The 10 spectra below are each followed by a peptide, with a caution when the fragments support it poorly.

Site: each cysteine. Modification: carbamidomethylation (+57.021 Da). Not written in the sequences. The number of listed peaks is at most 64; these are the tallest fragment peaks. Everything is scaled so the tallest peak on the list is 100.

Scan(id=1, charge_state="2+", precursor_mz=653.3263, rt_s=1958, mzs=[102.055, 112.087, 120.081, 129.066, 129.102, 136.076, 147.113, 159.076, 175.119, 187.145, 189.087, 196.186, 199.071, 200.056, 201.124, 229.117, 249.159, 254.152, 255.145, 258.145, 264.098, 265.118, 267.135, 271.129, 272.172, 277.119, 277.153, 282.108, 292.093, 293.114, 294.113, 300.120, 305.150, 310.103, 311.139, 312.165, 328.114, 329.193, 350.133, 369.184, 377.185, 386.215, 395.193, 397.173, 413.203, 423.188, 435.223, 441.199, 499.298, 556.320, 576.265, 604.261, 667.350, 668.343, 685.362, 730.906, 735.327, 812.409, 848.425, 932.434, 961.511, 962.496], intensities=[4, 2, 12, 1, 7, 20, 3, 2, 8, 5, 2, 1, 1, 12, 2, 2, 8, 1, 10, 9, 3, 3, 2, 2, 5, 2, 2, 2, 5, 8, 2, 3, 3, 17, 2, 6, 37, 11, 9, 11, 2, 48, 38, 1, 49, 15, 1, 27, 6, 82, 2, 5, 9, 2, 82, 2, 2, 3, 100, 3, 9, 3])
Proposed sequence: QDTIYEGIGGPR 0.99
Modifications: none; Elemental formula: C56H88N16O20
Fragment assignments: y8 848.43; y6 556.32; y7 685.36; y4 386.22; b3-17 328.11; b4-17 441.20; imm(Y) 136.08; y3 329.19; y4-17 369.18; y2-17 255.15; y9 961.51; int. YEG 350.13; y7-18 667.35; y1 175.12; int. YE 293.11; int. IY-28 249.16; y5 499.30; y3-17 312.17; y2 272.17; b5-17 604.26; imm(E) 102.06; int. YE-28 265.12; int. IY 277.15; imm(R-17) 112.09

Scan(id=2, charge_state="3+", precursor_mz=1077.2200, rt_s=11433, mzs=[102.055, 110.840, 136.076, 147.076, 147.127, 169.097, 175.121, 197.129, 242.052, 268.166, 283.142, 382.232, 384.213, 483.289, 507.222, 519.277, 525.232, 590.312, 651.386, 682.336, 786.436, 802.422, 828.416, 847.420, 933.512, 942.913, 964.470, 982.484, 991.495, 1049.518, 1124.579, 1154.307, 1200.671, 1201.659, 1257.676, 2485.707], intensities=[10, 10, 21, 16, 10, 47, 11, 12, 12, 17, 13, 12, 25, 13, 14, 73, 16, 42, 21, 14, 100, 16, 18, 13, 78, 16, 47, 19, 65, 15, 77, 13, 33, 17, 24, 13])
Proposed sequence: TSLPYYTGVPGLPSTFQYGPAVFPVAPTSSK 0.60
Fragment assignments: y8 786.44; y9 933.51; y22^2 1124.58; y5 519.28; int. PA 169.10; b9-18 964.47; y6 590.31; y12 1200.67; y13 1257.68; imm(Y) 136.08; b9 982.48; int. PGL 268.17; int. PYYT 525.23; int. VP 197.13

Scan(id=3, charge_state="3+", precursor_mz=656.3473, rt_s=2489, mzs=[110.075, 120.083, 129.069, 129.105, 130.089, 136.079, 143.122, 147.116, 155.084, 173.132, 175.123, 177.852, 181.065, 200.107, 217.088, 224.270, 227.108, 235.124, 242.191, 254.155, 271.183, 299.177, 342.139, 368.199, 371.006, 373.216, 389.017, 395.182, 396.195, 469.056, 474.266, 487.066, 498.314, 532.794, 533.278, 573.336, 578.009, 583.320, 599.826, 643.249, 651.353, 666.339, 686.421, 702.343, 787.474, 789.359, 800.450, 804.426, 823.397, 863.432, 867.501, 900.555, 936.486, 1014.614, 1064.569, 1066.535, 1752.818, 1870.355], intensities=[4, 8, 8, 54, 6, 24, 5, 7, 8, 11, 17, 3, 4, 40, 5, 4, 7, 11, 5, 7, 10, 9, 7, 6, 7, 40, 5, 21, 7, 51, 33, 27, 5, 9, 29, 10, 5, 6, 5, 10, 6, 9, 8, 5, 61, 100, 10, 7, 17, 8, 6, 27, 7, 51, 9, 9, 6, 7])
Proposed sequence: FGMYRGAAVNLTLVTPEK 0.60; alternatively RDVSSMYNKVTLGQLQK 0.15
Another sequence also explains some of the peaks.
Fragment assignments, assuming the first: y8 900.56; y5 573.34; imm(F) 120.08; y6 686.42

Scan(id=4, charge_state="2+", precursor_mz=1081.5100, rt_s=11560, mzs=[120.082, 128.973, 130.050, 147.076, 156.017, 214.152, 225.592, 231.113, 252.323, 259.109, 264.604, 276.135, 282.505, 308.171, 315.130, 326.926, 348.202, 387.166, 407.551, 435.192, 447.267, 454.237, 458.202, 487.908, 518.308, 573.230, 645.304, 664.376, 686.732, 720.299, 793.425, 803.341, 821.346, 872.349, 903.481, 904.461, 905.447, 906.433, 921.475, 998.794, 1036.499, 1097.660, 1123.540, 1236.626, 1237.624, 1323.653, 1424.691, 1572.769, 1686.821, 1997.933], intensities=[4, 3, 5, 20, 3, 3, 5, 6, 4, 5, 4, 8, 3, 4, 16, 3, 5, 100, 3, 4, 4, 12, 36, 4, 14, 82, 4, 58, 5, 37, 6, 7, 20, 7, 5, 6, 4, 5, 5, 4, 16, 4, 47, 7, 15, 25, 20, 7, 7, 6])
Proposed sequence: QFQADFTSLSDQEPLHVAQ via the M+1 peak 0.70; alternatively Q(+0.98)FQADFTSLSDQEPLHVAQ 0.15
The 1 Da shift has two readings: isotope or deamidation.
Fragment assignments, assuming the first: b3-17 387.17; b5-17 573.23; y6 664.38; y10 1123.54; b6-17 720.30; b4-17 458.20; y12 1323.65; y13 1424.69; y1 147.08; b7-17 821.35; y9 1036.50; int. QAD 315.13; y11+i 1237.62; int. PLHVA 518.31; y4 454.24; b2 276.14; y11 1236.63; y15 1686.82; b18-17 1997.93; y8-17 904.46; y7 793.43; y8 921.48; b2-17 259.11; y8-18 903.48; int. PLH 348.20; y1-17 130.05; imm(F) 120.08; int. HVA 308.17

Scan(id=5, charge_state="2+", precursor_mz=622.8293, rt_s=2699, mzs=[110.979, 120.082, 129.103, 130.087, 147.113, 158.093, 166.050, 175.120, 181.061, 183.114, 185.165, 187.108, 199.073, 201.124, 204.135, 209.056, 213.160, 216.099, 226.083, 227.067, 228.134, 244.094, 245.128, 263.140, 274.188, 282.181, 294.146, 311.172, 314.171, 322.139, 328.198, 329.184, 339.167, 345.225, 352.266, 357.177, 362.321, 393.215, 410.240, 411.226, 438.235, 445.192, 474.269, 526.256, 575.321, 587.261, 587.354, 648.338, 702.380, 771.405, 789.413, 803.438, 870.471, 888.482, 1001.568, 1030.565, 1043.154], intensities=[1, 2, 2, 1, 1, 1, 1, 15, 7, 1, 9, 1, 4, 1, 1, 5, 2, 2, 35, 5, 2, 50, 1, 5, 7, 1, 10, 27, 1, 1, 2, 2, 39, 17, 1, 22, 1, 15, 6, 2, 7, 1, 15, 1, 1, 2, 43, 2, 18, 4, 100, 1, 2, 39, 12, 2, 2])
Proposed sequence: Q(+0.98)NLVSDIEAVR 0.90; alternatively QN(+0.98)LVSDIEAVR 0.10
Positional isomers that this scan does not fully resolve.
Modifications: deamidation on Q1; Elemental formula: C52H89N15O20
Fragment assignments, assuming the first: y7 789.41; b2 244.09; y5 587.35; y8 888.48; b3-18 339.17; b2-18 226.08; b3 357.18; y6 702.38; y3 345.23; y1 175.12; y4 474.27; y9 1001.57; int. LV-28 185.17; y2 274.19; b4-18 438.24; b2-17 227.07; y7-18 771.41; int. LV 213.16; a3 329.18; a2 216.10; y8-18 870.47; int. NL 228.13; y3-17 328.20; b5-17 526.26; int. SDIE 445.19; int. VS 187.11; int. IEA 314.17; y1-17 158.09

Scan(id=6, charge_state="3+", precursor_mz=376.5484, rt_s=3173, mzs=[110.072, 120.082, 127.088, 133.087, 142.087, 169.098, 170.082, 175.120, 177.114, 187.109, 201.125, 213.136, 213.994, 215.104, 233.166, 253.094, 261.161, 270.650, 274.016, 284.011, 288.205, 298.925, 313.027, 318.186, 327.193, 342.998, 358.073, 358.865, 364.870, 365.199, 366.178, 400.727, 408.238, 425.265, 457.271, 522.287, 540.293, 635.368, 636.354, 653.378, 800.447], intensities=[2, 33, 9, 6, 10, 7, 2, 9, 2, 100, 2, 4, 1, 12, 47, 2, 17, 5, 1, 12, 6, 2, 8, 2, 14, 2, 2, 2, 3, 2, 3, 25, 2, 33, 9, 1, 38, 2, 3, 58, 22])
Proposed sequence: DVLFLDHIR 0.99
Modifications: none; Elemental formula: C52H82N14O14
Fragment assignments: a2 187.11; y5 653.38; int. LF-28 233.17; y4 540.29; y3 425.27; imm(F) 120.08; y6^2 400.73; y6 800.45; int. LF 261.16; y5^2 327.19; b2 215.10; y1 175.12; y7^2 457.27; y2 288.21; y4^2 270.65; y3^2 213.14; int. LDH 366.18; y5-17 636.35; imm(H) 110.07; int. DH 253.09; y5-18 635.37; y5-18^2 318.19; y3-17 408.24; y4-18 522.29

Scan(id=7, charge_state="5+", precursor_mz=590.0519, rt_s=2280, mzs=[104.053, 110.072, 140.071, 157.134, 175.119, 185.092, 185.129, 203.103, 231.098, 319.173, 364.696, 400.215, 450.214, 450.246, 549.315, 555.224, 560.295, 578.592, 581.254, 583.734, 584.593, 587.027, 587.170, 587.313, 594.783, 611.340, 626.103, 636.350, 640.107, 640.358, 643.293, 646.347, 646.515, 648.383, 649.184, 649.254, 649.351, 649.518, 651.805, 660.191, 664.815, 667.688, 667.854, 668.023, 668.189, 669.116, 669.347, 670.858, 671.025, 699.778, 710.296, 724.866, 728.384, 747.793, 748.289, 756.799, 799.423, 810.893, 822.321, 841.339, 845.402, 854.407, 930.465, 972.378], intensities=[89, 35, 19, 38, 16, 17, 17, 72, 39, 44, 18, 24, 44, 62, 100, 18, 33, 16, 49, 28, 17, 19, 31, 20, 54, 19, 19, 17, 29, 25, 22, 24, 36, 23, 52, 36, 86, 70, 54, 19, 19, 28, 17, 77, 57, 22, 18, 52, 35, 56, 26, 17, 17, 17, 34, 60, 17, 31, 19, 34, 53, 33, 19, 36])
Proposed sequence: ALTHHPAAMSNGNMNTMGHMMEMMGSR via the M+1 peak 0.85
Modifications: none; Elemental formula: C116H189N39O37S7
Fragment assignments: imm(M) 104.05; y13^2 756.80; y12^2 699.78; b13^2 651.81; b12^2 594.78; y5 581.25; y3 319.17; y4 450.21; a2 157.13; y11^2 649.25; y8 972.38; imm(H) 110.07; y7 841.34; y13-17^2 748.29; b5 560.30; y10^2 583.73; y6 710.30; b8^2 400.22; b13-17^2 643.29; y14^2 822.32; b9 930.47; b7^2 364.70; y9^2 555.22; y13-18^2 747.79; b7 728.38; b8 799.42; b2 185.13; y1 175.12

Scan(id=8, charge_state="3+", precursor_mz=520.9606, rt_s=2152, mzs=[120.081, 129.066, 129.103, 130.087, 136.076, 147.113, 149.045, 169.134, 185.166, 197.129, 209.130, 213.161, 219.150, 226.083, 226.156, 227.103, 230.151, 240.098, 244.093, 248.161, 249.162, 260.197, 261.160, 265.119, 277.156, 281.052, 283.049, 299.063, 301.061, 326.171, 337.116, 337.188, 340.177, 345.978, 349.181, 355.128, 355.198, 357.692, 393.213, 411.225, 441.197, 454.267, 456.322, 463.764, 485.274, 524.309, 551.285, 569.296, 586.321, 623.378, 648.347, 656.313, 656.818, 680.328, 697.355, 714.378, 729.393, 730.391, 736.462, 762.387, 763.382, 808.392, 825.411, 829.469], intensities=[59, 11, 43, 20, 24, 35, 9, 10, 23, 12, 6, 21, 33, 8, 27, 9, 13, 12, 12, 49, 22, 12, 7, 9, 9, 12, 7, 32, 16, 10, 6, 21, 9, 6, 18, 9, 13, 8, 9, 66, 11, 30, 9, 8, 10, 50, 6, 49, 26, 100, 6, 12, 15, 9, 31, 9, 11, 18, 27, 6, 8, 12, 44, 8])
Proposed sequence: KPEVDQQIVIYTK 0.99
Modifications: none; Elemental formula: C71H117N17O22
Fragment assignments: y5 623.38; y3 411.23; y4 524.31; b5 569.30; y2 248.16; b7 825.41; y1-18 129.10; y1 147.11; b6 697.36; b4 454.27; b2 226.16; y6 736.46; imm(Y) 136.08; int. IV-28 185.17; int. IY-28 249.16; int. IV 213.16; b3-18 337.19; y1-17 130.09; b6^2 349.18; b3 355.20; y2-18 230.15; b7-17 808.39; int. DQ 244.09; int. PEVD 441.20; int. PEV 326.17; y3-18 393.21; int. PE 227.10; int. YT 265.12; b6-18^2 340.18; b6-17 680.33; int. IY 277.16; b5-18 551.29; b2-17 209.13

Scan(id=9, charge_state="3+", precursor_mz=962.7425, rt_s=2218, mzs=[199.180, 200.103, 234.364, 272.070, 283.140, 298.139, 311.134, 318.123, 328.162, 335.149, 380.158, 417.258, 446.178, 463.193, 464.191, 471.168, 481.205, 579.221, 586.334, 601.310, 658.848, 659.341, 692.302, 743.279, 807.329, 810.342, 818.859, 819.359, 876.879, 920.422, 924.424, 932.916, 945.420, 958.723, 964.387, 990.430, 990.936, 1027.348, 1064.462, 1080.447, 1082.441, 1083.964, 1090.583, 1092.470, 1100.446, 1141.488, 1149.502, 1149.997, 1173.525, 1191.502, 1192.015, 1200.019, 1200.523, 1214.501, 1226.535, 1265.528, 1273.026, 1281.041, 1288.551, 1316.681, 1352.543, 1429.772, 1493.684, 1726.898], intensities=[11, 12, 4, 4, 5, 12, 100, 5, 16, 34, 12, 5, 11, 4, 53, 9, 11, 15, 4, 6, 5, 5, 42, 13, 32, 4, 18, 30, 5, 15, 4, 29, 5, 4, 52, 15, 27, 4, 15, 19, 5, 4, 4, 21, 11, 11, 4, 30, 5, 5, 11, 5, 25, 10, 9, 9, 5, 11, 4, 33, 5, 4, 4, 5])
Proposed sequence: QAQCTNGFDLDRQSGQCLDIDECR 0.99
Modifications: only the fixed ones; Elemental formula: C113H180N38O45S3
Fragment assignments: b3-17 311.13; y3 464.19; y5 692.30; y2 335.15; y6 807.33; y13^2+i 819.36; y15^2 932.92; y16^2+i 990.94; y18^2 1092.47; y8 1080.45; y13^2 818.86; b3 328.16; y7 920.42; y4 579.22; y16^2 990.43; b7-17 743.28; b2 200.10; y3-18 446.18; y10 1265.53; b4-17 471.17; y20-17^2 1191.50; y11 1352.54; y2-17 318.12; y20^2 1200.02; y13-17^2 810.34; y19^2 1149.50; y18-17^2 1083.96

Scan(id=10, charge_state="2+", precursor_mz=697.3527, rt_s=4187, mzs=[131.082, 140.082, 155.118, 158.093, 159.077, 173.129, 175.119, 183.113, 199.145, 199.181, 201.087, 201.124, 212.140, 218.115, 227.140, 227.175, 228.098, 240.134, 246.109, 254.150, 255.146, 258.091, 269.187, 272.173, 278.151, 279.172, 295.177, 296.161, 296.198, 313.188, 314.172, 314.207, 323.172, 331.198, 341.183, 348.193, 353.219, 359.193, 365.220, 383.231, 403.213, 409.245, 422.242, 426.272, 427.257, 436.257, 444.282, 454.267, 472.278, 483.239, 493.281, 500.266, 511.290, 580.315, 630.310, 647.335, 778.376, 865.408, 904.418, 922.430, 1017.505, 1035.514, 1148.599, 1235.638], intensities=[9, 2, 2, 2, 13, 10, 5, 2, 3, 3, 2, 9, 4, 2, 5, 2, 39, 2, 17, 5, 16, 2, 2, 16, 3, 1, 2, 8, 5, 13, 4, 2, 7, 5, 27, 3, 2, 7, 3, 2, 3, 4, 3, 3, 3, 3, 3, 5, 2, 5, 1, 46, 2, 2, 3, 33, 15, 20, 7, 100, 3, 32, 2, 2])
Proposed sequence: SASLLGSMFPMPR 0.99
Modifications: none; Elemental formula: C61H100N16O17S2
Fragment assignments: y8 922.43; y4 500.27; b3-18 228.10; y5 647.34; y9 1035.51; b4-18 341.18; y7 865.41; b3 246.11; y2 272.17; y2-17 255.15; y6 778.38; b2 159.08; int. SL-28 173.13; a2 131.08; int. SL 201.12; y8-18 904.42; b4 359.19; y4-17 483.24; int. SLL-18 296.20; b5-18 454.27; y1 175.12; a4 331.20; int. LL-28 199.18; y9-18 1017.51; y3 403.21; a5 444.28; y5-17 630.31; b6-18 511.29; b5 472.28; y10 1148.60; int. SL-18 183.11; int. LL 227.18; int. SLL 314.21; y11 1235.64; y1-17 158.09; a3 218.12

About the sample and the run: organism=Homo sapiens. Spectra were acquired by HCD fragmentation.